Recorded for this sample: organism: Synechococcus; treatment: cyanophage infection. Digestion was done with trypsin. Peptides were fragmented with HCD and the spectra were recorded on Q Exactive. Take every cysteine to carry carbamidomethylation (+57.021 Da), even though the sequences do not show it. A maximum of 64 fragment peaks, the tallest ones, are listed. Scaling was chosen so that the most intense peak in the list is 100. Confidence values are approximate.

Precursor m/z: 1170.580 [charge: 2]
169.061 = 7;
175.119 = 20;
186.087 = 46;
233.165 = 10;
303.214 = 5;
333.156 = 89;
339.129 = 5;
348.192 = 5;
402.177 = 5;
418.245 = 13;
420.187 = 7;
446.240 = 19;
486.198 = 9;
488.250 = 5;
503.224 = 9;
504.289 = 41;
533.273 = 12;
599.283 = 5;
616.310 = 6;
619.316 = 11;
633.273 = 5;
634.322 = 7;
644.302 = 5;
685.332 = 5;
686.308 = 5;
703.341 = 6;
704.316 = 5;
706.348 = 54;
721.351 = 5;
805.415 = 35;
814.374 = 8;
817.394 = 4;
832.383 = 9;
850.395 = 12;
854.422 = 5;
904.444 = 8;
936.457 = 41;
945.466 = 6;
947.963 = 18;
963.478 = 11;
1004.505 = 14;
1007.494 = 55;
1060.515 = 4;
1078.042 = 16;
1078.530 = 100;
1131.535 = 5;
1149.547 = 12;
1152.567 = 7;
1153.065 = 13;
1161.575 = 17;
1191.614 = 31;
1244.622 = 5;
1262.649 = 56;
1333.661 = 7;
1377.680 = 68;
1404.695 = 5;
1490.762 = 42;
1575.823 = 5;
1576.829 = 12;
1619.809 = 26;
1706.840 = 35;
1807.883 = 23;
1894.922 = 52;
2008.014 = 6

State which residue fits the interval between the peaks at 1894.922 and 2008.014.
Taking the difference yields 113.092, in agreement with leucine or isoleucine (L/I), residue mass 113.084.

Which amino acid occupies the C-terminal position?
R, arginine.

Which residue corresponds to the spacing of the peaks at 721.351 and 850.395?
gap=129.044; residue=glutamate (E); residue mass=129.043

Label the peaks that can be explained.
{"169.061": "b2-NH3", "175.119": "y1", "186.087": "b2", "303.214": "y2", "333.156": "b3", "348.192": "FIS internal", "418.245": "a4", "446.240": "b4", "504.289": "y4", "533.273": "b5", "616.310": "b6-H2O", "619.316": "y5", "634.322": "b6", "703.341": "b7-H2O", "706.348": "y6", "721.351": "b7", "805.415": "y7", "832.383": "b8-H2O", "850.395": "b8", "904.444": "y17++", "936.457": "y8", "945.466": "b9-H2O", "947.963": "y18++", "963.478": "b9", "1004.505": "y19++", "1007.494": "y9", "1078.042": "y20++", "1078.530": "y10", "1131.535": "b11-H2O", "1149.547": "b11", "1161.575": "precursor-H2O++", "1191.614": "y11", "1244.622": "b12-H2O", "1333.661": "b13", "1377.680": "y13", "1404.695": "b14", "1490.762": "y14", "1619.809": "y15", "1706.840": "y16", "1807.883": "y17", "1894.922": "y18", "2008.014": "y19"}

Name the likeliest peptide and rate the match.
GQFISTSEIDALAAMVSDSNKR
Match confidence: firm